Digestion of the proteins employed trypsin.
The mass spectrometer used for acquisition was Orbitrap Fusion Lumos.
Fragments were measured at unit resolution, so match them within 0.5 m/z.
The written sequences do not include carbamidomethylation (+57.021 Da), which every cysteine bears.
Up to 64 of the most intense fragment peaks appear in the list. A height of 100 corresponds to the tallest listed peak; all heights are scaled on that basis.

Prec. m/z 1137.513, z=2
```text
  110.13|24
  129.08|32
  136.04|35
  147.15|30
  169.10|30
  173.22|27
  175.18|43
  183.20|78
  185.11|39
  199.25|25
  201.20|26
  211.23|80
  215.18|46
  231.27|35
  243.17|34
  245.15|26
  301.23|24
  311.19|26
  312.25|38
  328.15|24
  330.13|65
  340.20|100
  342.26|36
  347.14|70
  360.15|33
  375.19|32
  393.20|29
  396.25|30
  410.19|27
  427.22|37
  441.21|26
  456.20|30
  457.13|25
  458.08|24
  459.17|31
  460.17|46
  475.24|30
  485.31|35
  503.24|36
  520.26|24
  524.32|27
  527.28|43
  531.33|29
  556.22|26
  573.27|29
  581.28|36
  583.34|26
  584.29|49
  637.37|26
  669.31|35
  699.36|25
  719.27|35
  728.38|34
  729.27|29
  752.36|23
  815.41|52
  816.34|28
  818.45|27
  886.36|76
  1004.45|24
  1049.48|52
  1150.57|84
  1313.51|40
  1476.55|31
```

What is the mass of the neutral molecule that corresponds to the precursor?
M = (m/z − 1.00728) × 2 = 2273.011 Da.

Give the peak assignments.
175.18 = y1 +R; 581.28 = y4 +MQF; 728.38 = y5 +F; 815.41 = y6 +S; 886.36 = y7 +A; 1049.48 = y8 +Y; 1150.57 = y9 +T; 1313.51 = y10 +Y; 1476.55 = y11 +Y; 215.18 = b2 +VD; 330.13 = b3 +D; 459.17 = b4 +E; 556.22 = b5 +P; 669.31 = b6 +L; 441.21 = b4-H2O; 136.04 = imm Y; 816.34 = y6 isotope

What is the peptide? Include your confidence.
VDDEPLEYYTYASFMQFR [99%]

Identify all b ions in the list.
b2, b3, b4, b5 and b6.

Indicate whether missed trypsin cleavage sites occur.
None.

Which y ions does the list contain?
y1, y4, y5, y6, y7, y8, y9, y10 and y11.

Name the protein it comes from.
Uncharacterized protein (SPN3US_0031, G5DEC4), residues 470 to 487.